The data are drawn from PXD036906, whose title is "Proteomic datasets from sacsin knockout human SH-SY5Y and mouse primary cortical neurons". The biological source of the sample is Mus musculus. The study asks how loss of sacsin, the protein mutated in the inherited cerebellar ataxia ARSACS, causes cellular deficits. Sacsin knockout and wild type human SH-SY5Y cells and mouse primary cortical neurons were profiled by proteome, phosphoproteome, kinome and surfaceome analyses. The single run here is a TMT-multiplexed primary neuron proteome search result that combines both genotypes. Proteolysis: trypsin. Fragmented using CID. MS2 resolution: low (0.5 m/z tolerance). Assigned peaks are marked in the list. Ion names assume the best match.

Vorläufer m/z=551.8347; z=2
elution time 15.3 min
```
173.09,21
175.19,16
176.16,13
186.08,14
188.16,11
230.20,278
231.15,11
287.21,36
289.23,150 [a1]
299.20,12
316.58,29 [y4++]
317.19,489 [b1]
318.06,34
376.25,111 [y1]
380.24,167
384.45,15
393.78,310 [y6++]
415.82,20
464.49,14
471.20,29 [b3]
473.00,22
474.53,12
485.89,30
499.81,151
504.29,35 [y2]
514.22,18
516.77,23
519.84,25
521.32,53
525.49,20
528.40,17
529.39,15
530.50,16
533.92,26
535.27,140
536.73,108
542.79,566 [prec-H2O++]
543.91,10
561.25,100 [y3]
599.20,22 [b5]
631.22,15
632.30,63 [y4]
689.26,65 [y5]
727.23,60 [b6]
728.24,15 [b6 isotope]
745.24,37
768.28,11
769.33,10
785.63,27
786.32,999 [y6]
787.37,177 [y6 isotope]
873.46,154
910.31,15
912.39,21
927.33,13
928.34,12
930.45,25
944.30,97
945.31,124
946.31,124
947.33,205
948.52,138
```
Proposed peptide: (+229.16)-SPGAGQK(+229.16)
Assignment confidence: high
Also possible: none
Mods: a TMT 6/10/11-plex tag on the N-terminus and a TMT 6/10/11-plex tag on K7; Molecular formula: C42[13C]8H85N11[15N]2O14; Precursor mass error: +0.0 ppm; Matched intensity: 58%; Cleavages seen: 6 of 6; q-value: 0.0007; Observed mass: 1101.655 Da